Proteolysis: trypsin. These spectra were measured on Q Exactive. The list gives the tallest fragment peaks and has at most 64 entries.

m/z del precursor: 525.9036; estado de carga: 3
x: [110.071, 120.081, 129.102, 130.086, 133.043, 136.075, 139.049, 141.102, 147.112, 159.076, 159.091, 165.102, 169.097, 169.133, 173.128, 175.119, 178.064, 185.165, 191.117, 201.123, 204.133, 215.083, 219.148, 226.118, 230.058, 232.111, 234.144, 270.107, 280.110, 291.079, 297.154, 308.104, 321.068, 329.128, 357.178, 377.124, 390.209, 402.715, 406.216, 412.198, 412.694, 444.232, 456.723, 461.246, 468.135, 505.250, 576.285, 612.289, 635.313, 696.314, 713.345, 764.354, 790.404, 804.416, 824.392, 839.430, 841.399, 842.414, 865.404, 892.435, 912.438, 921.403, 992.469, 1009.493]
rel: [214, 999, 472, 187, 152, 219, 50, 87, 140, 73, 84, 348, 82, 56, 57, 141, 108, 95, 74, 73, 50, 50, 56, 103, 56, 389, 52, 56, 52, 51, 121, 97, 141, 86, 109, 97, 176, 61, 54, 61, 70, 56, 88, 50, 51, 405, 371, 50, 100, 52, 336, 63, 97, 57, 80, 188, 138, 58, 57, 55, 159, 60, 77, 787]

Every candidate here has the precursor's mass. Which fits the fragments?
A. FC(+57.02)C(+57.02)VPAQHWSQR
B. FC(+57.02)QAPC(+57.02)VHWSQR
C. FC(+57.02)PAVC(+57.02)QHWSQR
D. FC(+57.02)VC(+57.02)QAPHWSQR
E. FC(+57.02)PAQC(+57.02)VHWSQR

FC(+57.02)C(+57.02)VPAQHWSQR, listed as A. Ion matches (b and y): 12 for A, 6 for B, 7 for C, 8 for D and 6 for E.

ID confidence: very strong, 99%
Fragment matches: {"120.081": "imm(F)", "1009.493": "y8", "505.250": "y8^2", "576.285": "y4", "713.345": "y5", "110.071": "imm(H)", "390.209": "y3", "912.438": "y7", "133.043": "imm(C(cam))", "175.119": "y1", "321.068": "internal-C(+57.02)C(+57.02)", "841.399": "y6", "297.154": "internal-PAQ", "357.178": "y5^2", "308.104": "b2", "456.723": "y7^2", "141.102": "internal-PA-28", "159.091": "imm(W)", "169.097": "internal-PA", "992.469": "y8-17", "412.694": "y6-17^2", "412.198": "y6-18^2", "696.314": "y5-17", "280.110": "a2", "468.135": "b3"}